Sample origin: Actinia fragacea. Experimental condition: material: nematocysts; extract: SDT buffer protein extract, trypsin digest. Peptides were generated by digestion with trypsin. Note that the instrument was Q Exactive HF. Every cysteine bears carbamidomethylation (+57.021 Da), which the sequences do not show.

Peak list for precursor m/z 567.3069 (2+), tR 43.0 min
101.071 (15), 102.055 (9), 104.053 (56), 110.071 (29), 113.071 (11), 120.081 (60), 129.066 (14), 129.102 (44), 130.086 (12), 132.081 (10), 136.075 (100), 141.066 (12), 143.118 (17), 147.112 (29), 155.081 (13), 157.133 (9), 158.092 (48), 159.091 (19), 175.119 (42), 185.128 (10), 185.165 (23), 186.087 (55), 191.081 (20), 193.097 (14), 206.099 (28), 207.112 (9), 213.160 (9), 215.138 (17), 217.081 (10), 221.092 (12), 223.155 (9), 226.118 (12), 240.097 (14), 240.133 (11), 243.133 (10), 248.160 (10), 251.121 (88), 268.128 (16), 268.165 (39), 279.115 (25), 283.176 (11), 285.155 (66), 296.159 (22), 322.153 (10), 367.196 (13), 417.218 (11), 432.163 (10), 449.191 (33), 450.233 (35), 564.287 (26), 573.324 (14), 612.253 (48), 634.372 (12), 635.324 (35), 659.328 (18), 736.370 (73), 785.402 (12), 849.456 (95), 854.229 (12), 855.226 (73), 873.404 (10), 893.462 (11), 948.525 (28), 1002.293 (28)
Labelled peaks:
- y8, 849.456
- y7, 736.370
- b3, 285.155
- imm. F, 120.081
- b2, 186.087
- a2, 158.092
- y1, 175.119
- y6, 635.324
- y9, 948.525
- y5, 564.287
- b3-NH3, 268.128
- y4, 417.218
Putative peptide: NAVLTAFANGR
Chance of being right: 99%
Calculated monoisotopic mass: 1132.5989 Da
Share of listed intensity explained: 33%
Cleavages seen: 7 of 10
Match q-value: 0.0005
Order taken from the database: N1-A2, A8-G10